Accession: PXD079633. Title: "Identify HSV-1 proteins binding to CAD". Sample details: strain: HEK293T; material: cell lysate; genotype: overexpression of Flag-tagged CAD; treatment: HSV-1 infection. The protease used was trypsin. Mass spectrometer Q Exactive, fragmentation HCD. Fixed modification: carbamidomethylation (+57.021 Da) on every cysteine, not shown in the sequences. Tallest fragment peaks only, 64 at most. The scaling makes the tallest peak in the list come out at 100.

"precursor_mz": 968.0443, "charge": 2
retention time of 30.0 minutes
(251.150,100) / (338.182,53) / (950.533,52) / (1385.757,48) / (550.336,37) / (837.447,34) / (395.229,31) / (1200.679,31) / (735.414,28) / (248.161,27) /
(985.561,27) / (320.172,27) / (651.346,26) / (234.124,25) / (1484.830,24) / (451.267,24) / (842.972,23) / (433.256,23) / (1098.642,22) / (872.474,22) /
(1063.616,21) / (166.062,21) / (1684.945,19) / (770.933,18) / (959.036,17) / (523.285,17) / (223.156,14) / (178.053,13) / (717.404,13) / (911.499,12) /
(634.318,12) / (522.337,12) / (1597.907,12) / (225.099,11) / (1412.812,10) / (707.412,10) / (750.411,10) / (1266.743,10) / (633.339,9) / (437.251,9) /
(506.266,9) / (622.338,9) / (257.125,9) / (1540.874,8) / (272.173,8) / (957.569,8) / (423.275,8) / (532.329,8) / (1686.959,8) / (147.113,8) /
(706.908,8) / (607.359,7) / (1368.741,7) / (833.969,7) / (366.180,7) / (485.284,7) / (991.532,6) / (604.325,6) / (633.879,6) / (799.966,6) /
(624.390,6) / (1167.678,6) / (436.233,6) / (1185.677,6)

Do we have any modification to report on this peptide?
The answer is no.

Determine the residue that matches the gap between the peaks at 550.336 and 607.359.
Between the peaks lies a gap of 57.023, matching glycine (G), for which the residue mass is 57.021.

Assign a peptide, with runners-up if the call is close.
1) LHSLVGQHILSVQQFTK - very strong

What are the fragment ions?
y1 (147.113), y2 (248.161), y3 (395.229), y4 (523.285), y5 (651.346), y6 (750.411), y7 (837.447), y8 (950.533), y9 (1063.616), y10 (1200.679), y12 (1385.757), y13 (1484.830), y14 (1597.907), y15 (1684.945), y15^2 (842.972), y16^2 (911.499), b2 (251.150), b3 (338.182), b4 (451.267), b5 (550.336), b6 (607.359), b7 (735.414), b8 (872.474), b9 (985.561), b10 (1098.642), b11 (1185.677), b13 (1412.812), b13^2 (706.908), b14 (1540.874), b14^2 (770.933), y4-NH3 (506.266), y5-H2O (633.339), y5-NH3 (634.318), y12-NH3 (1368.741), y15-H2O^2 (833.969), b3-H2O (320.172), b4-H2O (433.256), b5-H2O (532.329), b7-H2O (717.404), b12-H2O (1266.743), a2 (223.156), a4 (423.275), a5 (522.337), a9 (957.569), p-H2O^2 (959.036), internal HS (225.099), internal QQ (257.125), internal GQHI (436.233), internal HSLV (437.251), b13^2 isotope (707.412)

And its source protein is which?
Multifunctional protein CAD (CAD, P27708), residues 1918 to 1934.

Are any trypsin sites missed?
No, none.